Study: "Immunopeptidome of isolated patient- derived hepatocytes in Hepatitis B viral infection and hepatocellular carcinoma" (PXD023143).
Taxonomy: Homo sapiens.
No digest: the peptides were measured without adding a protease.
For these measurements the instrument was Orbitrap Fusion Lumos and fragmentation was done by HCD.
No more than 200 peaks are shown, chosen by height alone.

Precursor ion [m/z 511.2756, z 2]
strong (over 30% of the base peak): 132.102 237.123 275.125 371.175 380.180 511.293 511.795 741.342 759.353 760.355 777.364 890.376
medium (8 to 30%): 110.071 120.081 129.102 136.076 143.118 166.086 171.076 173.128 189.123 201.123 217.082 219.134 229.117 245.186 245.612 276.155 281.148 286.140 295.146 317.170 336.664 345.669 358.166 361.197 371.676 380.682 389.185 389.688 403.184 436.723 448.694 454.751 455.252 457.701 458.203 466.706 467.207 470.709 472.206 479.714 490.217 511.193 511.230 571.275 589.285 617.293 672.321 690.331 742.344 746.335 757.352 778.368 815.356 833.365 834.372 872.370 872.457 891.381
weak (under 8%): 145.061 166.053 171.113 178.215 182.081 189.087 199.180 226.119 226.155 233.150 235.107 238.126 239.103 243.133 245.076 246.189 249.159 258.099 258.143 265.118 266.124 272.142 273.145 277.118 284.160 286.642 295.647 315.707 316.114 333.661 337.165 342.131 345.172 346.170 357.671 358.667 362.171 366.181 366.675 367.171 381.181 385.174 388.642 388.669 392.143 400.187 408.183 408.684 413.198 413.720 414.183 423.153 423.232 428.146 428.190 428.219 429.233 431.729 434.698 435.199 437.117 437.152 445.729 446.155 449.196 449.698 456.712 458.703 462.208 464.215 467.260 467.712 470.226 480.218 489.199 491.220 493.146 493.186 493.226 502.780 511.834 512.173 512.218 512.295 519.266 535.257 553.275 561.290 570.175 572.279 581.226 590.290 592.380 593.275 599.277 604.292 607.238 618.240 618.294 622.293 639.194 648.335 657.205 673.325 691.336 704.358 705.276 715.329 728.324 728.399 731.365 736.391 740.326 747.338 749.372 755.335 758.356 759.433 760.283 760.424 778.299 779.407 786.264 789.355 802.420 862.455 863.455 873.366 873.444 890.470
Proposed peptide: HHQSVTSLL (confidence 0.99)
Mods: none; Molecular formula: C44H72N14O14; Precursor mass error: +1.4 ppm; Backbone bonds with an ion: 7 of 8; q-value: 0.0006; Protein match: WD repeat-containing protein 72 (WDR72, Q3MJ13); Position in protein: 460-468; Taxon: Homo sapiens; Residues the ladder does not order: none
Fragment assignments: 759.353 [b7-H2O], 380.180 [b7-H2O²⁺], 132.102 [y1], 777.364 [b7], 760.355 [b7-H2O iso1], 275.125 [b2], 245.186 [y2], 336.664 [b6-H2O²⁺], 389.185 [b7²⁺], 380.682 [b7-H2O²⁺ iso1], 589.285 [b5], 173.128 [internal VT-CO], 672.321 [b6-H2O], 690.331 [b6], 345.669 [b6²⁺], 778.368 [b7 iso1], 286.140 [b5-H2O²⁺], 201.123 [internal VT], 571.275 [b5-H2O], 436.723 [b8-H2O²⁺], 490.217 [b4], 295.146 [b5²⁺], 171.076 [internal TS-H2O], 245.612 [b4²⁺], 403.184 [b3], 389.688 [b7²⁺ iso1], 110.071 [imm(H)], 472.206 [b4-H2O], 561.290 [a5], 385.174 [b3-H2O], 337.165 [b6-H2O²⁺ iso1], 590.290 [b5 iso1], 673.325 [b6-H2O iso1], 295.647 [b5²⁺ iso1], 189.087 [internal TS], 691.336 [b6 iso1], 572.279 [b5-H2O iso1], 246.189 [y2 iso1], 491.220 [b4 iso1], 749.372 [a7], 286.642 [b5-H2O²⁺ iso1], 346.170 [b6²⁺ iso1], 266.124 [internal HQ], 381.181 [b7-H2O²⁺ iso2], 445.729 [b8²⁺]